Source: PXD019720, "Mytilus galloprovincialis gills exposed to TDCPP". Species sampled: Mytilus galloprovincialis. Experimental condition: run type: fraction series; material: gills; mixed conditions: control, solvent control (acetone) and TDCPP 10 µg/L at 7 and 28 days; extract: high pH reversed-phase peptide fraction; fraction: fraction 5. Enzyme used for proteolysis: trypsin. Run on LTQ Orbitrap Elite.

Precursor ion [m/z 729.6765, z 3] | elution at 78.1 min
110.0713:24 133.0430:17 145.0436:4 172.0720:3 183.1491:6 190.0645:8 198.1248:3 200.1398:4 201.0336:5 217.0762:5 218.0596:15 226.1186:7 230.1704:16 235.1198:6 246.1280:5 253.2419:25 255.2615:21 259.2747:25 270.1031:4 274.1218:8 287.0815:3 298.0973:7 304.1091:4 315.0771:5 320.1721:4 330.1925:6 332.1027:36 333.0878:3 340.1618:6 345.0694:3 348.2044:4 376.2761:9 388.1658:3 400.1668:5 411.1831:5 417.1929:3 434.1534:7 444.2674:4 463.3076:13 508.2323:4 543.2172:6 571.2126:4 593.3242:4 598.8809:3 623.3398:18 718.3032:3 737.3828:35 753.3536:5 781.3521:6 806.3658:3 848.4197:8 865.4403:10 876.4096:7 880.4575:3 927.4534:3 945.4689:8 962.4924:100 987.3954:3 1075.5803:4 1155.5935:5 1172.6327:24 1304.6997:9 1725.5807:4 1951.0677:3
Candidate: C[+57.0215]GNIC[+57.0215]LC[+57.0215]HPIPQNC[+57.0215]SK[+229.1629] [99%]
Chemical formula: C86[13C]4H148N27[15N]O27S4 | Theoretical neutral mass: 2186.0056 Da | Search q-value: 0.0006 | From protein: Uncharacterized protein (MGAL_10B077385, A0A8B6BXB2) | Species: Mytilus galloprovincialis | Measured neutral mass: 2186.008 Da | Order not shown by the fragments: C1-G2, I4-L6, C7-H8
Peak identities: 110.07: immonium H; 133.04: a1; 172.07: internal GN; 190.06: a2; 198.12: internal PQ-CO; 218.06: b2; 226.12: internal PQ; 230.17: whole tag; 235.12: internal HP; 246.13: internal IC[+57.0215]-CO; 270.10: internal C[+57.0215]H-CO; 274.12: internal IC[+57.0215]; 298.10: internal C[+57.0215]H; 304.11: a3; 315.08: b3-NH3; 332.10: b3; 340.16: internal PQN; 348.20: internal HPI; 376.28: y1; 388.17: internal NIC[+57.0215]; 411.18: internal LC[+57.0215]H; 434.15: internal C[+57.0215]LC[+57.0215]; 463.31: y2; 508.23: internal LC[+57.0215]HP; 571.21: internal C[+57.0215]LC[+57.0215]H; 623.34: y3; 718.30: b6; 737.38: y4; 848.42: y5-NH3; 865.44: y5; 945.47: y6-NH3; 962.49: y6; 1075.58: y7; 1172.63: y8